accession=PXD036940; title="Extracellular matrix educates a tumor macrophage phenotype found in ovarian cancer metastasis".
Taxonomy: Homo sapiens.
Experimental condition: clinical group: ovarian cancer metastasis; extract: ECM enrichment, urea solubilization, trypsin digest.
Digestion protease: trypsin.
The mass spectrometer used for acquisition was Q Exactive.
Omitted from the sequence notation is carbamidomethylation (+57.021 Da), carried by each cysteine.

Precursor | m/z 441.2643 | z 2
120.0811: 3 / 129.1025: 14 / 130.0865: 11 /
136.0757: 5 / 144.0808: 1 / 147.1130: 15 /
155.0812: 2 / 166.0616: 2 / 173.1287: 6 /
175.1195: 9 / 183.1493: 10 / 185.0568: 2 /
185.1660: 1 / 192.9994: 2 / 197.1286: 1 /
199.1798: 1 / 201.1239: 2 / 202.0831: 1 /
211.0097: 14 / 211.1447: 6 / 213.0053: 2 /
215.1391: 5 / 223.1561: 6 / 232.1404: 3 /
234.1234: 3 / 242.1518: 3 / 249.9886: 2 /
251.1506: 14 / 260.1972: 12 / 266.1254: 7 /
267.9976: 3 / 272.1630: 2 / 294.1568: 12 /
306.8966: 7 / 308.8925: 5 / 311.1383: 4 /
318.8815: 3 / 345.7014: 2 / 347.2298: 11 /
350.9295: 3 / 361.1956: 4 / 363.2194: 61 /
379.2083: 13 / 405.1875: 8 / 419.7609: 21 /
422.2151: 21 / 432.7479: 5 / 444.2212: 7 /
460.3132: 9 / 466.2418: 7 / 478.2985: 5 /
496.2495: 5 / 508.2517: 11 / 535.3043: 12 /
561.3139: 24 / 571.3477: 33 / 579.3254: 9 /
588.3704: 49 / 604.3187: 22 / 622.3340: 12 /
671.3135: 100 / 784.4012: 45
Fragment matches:
m/z 147.1130: y1
m/z 260.1972: y2
m/z 347.2298: y3
m/z 460.3132: y4
m/z 588.3704: y5
m/z 363.2194: y6^2+
m/z 294.1568: b2
m/z 422.2151: b3
m/z 535.3043: b4
m/z 622.3340: b5
m/z 130.0865: y1-NH3
m/z 571.3477: y5-NH3
m/z 405.1875: b3-NH3
m/z 604.3187: b5-H2O
m/z 129.1025: a1
m/z 432.7479: precursor-NH3^2+
m/z 173.1287: internal-LS-CO
m/z 201.1239: internal-LS
m/z 242.1518: internal-QL
m/z 266.1254: internal-HQ
m/z 379.2083: internal-HQL
m/z 466.2418: internal-HQLS
Peptide: (carb)-LHQLSLK, probability 0.90
Modified residues: carbamylation on the N-terminus; Monoisotopic mass: 880.5131 Da; Precursor error: +1.1 ppm; Matched intensity: 49%; Measured neutral mass: 880.514 Da